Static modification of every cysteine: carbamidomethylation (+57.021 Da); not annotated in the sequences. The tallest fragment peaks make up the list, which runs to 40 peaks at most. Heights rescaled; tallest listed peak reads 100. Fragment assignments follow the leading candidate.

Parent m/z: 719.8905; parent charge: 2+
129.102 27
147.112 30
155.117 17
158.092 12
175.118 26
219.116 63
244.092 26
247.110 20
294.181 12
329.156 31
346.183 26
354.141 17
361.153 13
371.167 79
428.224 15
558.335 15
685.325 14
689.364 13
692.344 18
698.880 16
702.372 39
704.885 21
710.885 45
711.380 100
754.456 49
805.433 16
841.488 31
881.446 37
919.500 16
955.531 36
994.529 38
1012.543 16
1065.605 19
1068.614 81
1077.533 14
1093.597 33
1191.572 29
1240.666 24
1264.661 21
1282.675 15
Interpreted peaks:
m/z 175.118: y1
m/z 346.183: y4
m/z 558.335: y6
m/z 754.456: y8
m/z 841.488: y9
m/z 955.531: y10
m/z 1068.614: y11
m/z 1240.666: y13
m/z 371.167: b3
m/z 685.325: b6
m/z 881.446: b8
m/z 994.529: b9
m/z 1093.597: b10
m/z 1264.661: b13
m/z 158.092: y1-NH3
m/z 329.156: y4-NH3
m/z 428.224: y5-NH3
m/z 354.141: b3-NH3
m/z 1065.605: a10
m/z 710.885: prec-H2O^2
m/z 711.380: prec-NH3^2
Best candidate: [Acetyl]-RGDINSPVLVGGGR (85%)
PTMs: acetylation on the N-terminus | Chemical formula: C60H103N21O20 | Monoisotopic mass: 1437.7688 Da | Precursor error: -1.7 ppm | Matched intensity: 64% | Backbone bonds with an ion: 9 of 13 | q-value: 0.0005 | Protein: Large ribosomal subunit protein uL4 (rplD, A0A0S3UJA6) | Order taken from the database: G2-D3, P7-V8

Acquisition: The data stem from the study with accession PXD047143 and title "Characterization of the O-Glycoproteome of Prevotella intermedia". The sample analysed here came from Prevotella intermedia ATCC 25611 = DSM 20706. Conditions of this sample: strain: ATCC 25611. Digestion: trypsin. Acquired on Orbitrap Fusion Lumos.